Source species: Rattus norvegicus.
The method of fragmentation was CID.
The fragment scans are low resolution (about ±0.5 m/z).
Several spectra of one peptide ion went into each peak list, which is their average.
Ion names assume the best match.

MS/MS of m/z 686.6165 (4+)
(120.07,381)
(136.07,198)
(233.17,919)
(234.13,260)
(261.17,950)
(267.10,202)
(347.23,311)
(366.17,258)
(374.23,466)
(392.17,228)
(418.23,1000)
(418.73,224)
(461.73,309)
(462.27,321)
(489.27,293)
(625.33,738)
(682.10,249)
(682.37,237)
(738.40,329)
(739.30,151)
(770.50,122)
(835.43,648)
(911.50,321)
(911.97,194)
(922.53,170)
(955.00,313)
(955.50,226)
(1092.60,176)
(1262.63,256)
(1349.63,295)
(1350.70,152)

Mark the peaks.
F immonium 120.07 | Y immonium 136.07 | a2 233.17 | y2 234.13 | b2 261.17 | y3 347.23 | b3 374.23 | y7++ 418.23 | y8++ 461.73 | y4 462.27 | y5 625.33 | precursor-H2O++++ 682.10 | y6 738.40 | y6 isotope 739.30 | b7 770.50 | y7 835.43 | b16++ 911.50 | y8 922.53 | b17++ 955.00 | y19++ 1092.60 | b12 1349.63 | b12 isotope 1350.70

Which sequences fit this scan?
IFLVSPITIVHEIDEDSPLYDLSK, very high

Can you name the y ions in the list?
y2, y3, y4, y5, y6, y7, y8 and y19.

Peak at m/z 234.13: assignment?
At m/z 234.13 the ion is y2, which denotes the last 2 residues (SK), charge 1+.

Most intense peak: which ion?
m/z 418.23, ion y7++, the last 7 residues (PLYDLSK), charge 2+.

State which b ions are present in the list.
b2, b3, b7, b12, b16 and b17.